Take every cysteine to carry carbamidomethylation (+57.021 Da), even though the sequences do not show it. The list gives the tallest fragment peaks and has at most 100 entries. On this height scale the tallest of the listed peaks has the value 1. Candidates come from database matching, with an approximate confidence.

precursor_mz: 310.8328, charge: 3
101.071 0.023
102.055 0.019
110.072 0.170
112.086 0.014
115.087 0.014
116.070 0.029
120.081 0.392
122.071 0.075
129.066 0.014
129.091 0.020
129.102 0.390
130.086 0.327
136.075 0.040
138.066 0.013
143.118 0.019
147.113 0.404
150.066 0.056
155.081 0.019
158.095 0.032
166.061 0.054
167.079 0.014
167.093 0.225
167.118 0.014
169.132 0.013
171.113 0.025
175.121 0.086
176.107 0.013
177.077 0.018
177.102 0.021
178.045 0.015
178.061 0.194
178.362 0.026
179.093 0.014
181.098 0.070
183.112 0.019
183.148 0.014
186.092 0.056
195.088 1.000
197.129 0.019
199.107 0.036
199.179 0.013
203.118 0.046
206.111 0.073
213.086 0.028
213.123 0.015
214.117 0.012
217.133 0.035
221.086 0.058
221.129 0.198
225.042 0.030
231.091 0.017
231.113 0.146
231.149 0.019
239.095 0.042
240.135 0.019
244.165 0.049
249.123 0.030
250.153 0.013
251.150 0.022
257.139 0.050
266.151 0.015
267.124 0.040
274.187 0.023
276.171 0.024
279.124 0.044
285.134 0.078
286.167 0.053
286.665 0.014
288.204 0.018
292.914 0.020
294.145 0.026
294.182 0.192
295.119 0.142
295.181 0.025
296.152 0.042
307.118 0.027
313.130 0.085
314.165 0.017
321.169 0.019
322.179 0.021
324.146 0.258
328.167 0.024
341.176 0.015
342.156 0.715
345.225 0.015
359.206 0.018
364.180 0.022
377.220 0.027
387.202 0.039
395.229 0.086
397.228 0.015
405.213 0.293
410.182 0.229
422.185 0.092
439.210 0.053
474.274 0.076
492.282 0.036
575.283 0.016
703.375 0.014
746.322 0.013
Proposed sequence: GHFPPTFK (high, 99%)
PTMs: none; Molecular formula: C46H63N11O10; Mass error: +0.7 ppm; Intensity explained: 64%; Cleavages seen: 6 of 7; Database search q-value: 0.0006; Residues whose order the peaks leave open: G1-H2
Marked peaks: 110.072 is immonium H, 120.081 is immonium F, 129.102 is y1-H2O, 130.086 is y1-NH3, 147.113 is y1, 167.093 is a2, 171.113 is internal PT-CO, 177.077 is b2-H2O, 181.098 is internal PT-H2O, 195.088 is b2, 199.107 is internal PT, 221.129 is internal TF-CO, 231.113 is internal TF-H2O, 249.123 is internal TF, 257.139 is internal HF-CO, 276.171 is y2-H2O, 285.134 is internal HF, 286.167 is y5-H2O 2+, 294.182 is y2, 314.165 is a3, 324.146 is b3-H2O, 342.156 is b3, 377.220 is y3-H2O, 395.229 is y3, 439.210 is b4, 474.274 is y4-H2O, 492.282 is y4

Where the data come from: This one is from Vibrio cholerae O1 biovar El Tor str. N16961. The sample was digested using trypsin. MS instrument: Orbitrap Fusion Lumos.